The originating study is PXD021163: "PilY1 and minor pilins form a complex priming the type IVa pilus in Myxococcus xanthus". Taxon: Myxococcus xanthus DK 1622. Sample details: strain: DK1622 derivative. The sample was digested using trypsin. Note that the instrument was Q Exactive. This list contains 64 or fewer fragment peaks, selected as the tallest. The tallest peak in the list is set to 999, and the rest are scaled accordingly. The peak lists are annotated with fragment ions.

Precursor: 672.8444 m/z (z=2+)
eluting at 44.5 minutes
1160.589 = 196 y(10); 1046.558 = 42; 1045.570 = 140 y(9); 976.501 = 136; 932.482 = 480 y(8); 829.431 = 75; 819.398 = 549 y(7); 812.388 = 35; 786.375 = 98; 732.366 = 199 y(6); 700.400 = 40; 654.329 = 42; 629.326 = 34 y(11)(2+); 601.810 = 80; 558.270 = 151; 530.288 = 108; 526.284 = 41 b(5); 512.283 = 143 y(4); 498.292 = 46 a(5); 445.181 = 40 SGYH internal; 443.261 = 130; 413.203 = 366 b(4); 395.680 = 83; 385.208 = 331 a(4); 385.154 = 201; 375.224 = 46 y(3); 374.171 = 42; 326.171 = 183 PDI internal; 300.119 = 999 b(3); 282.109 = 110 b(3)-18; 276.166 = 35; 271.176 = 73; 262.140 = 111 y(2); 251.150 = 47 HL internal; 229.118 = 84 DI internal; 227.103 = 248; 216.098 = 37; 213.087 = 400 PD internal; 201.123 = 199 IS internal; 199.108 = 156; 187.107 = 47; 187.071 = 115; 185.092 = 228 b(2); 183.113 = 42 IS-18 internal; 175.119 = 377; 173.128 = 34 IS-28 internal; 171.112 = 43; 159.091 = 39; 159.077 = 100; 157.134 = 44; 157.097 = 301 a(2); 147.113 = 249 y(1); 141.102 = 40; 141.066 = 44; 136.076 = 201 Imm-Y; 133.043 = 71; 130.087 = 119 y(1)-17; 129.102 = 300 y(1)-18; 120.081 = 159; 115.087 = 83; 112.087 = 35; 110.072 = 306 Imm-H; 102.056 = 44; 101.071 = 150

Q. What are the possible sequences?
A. SPDIISGYHLDK 99%

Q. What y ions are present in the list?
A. y1, y2, y3, y4, y6, y7, y8, y9, y10 and y11.